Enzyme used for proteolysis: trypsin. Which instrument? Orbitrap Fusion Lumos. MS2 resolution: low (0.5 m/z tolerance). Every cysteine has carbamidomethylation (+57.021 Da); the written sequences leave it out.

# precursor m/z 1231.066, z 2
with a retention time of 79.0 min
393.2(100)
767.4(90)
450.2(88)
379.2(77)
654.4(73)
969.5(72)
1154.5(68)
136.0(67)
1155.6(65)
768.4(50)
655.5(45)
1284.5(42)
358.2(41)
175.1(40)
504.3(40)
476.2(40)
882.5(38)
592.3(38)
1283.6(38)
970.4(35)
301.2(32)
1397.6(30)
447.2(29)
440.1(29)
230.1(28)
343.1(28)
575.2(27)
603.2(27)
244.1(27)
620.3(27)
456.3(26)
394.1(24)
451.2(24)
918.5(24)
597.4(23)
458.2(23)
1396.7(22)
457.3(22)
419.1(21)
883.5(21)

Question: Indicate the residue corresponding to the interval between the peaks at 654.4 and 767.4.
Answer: The gap is 113.0, which matches leucine or isoleucine (L/I), residue mass 113.1.

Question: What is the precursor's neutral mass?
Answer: With 1.00728 as the proton mass, (m/z − 1.00728) × 2 = 2460.117 Da.

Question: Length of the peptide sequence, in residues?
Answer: It contains 23 residues.

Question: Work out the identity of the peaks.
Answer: y1 at 175.1, y3 at 379.2, y4 at 450.2, y5 at 597.4, y6 at 654.4, y7 at 767.4, y8 at 882.5, y9 at 969.5, y11 at 1154.5, y12 at 1283.6, y13 at 1396.7, b3 at 393.2, b6 at 620.3, b4-17 at 447.2, b6-17 at 603.2, a6 at 592.3, b3 M+1 at 394.1, y4 M+1 at 451.2, y7 M+1 at 768.4, y8 M+1 at 883.5, y9 M+1 at 970.4

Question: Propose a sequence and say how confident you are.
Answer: YNDAGVDTTQLEGQSDLGFAGFR
Confidence: 99%

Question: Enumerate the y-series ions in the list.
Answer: y1, y3, y4, y5, y6, y7, y8, y9, y11, y12 and y13.